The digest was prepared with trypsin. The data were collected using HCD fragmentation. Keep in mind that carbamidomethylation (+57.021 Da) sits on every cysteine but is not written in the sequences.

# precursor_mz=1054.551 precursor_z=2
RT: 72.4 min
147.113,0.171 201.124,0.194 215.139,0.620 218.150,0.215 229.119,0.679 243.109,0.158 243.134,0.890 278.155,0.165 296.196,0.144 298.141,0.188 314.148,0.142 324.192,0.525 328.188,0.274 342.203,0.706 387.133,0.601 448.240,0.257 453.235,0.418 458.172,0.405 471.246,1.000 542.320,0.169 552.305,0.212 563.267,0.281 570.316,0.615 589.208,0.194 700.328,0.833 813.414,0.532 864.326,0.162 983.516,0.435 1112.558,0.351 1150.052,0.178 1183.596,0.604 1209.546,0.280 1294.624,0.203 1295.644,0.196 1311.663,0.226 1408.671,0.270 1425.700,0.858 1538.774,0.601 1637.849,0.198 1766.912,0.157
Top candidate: ELVEVINQAEGIIHDTEAK
Reliability: 0.99
Modifications: none | Formula: C91H150N24O33 | Monoisotopic mass: 2107.0797 Da | Bonds covered: 15 of 18 | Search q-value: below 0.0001 | Order not fixed by the main ion series: E1-L2, G11-I12, T16-E17
Peak identities:
- 471.25: b4
- 243.13: b2
- 1425.70: y13
- 700.33: y6
- 342.20: b3
- 229.12: internal VE
- 215.14: a2
- 570.32: b5
- 1183.60: y11
- 1538.77: y14
- 813.41: y7
- 324.19: b3-H2O
- 983.52: y9
- 453.24: b4-H2O
- 1112.56: y10
- 563.27: y5
- 328.19: internal VEV
- 1408.67: y13-NH3
- 448.24: y4
- 1311.66: y12
- 218.15: y2
- 552.31: b5-H2O
- 1294.62: y12-NH3
- 1637.85: y15
- 201.12: y2-NH3
- 147.11: y1
- 542.32: a5
- 243.11: internal NQ
- 314.15: internal NQA